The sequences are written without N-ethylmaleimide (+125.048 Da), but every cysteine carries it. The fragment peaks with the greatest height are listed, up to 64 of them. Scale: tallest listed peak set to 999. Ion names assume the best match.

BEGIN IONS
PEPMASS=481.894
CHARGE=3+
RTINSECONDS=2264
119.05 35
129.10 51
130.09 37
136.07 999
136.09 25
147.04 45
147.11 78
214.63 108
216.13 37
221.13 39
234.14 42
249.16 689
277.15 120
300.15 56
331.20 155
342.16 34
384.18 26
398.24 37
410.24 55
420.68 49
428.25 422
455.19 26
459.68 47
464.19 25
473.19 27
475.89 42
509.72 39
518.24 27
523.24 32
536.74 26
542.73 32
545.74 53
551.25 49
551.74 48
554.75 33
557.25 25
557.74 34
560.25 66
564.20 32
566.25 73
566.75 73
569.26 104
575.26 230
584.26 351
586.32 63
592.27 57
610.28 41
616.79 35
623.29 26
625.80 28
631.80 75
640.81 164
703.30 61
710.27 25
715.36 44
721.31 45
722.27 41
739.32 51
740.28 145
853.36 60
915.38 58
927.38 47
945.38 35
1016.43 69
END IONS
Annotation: y1 at 147.11, y2 at 234.14, y3 at 331.20, y4 at 428.25, y4(2+) at 214.63, y6 at 586.32, y7 at 739.32, y12(2+) at 584.26, y13(2+) at 640.81, b2 at 277.15, b6 at 592.27, b9 at 945.38, b10 at 1016.43, y1-H2O at 129.10, y1-NH3 at 130.09, y2-H2O at 216.13, y4-H2O at 410.24, y7-H2O at 721.31, y10-H2O(2+) at 518.24, y12-H2O(2+) at 575.26, y13-H2O(2+) at 631.80, b9-H2O at 927.38, a2 at 249.16, precursor-H2O(3+) at 475.89, imm Y at 136.07
Rank 1: YLGGNSLESAPPSK plus an aluminium ion in place of three protons (+23.958 Da), site not determined (confidence 90%)

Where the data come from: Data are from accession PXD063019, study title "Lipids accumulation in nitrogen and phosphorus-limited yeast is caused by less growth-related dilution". Species listed for the study: Yarrowia lipolytica and Rhodotorula toruloides. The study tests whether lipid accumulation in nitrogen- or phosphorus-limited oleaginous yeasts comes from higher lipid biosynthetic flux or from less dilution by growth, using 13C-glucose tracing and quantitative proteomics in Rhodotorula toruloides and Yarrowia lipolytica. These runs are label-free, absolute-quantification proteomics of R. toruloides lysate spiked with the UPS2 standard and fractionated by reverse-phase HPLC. Sample details: strain: IFO0880; material: cells; method: label-free data-dependent acquisition, Orbitrap Fusion Lumos. The proteins were cleaved with trypsin. Note that fragmentation was by HCD.